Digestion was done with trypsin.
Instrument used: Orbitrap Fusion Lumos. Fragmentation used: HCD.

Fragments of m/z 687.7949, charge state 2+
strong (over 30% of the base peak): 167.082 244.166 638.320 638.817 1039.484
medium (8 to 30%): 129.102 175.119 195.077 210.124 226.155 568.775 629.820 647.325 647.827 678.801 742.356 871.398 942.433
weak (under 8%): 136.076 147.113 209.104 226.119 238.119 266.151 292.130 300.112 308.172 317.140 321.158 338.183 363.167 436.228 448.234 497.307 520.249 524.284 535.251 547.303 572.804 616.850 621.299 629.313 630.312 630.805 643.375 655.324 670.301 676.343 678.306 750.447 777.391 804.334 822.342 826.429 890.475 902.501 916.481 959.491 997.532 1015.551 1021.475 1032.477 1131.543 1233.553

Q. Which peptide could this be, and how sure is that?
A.
1. AS(ph)PPAESMSVYR	confident, 99%

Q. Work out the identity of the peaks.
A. 175.119 y1 | 338.183 y2 | 524.284 y4 | 655.324 y5 | 742.356 y6 | 871.398 y7 | 942.433 y8 | 1039.484 y9 | 520.249 y9++ | 568.775 y10++ | 321.158 y2-NH3 | 363.167 y6-NH3++ | 1021.475 y9-H2O | 238.119 b3-H3PO4 | 535.251 b6-H3PO4 | 266.151 int(PPA) | 136.076 immonium Y

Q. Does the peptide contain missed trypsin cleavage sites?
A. The peptide contains none.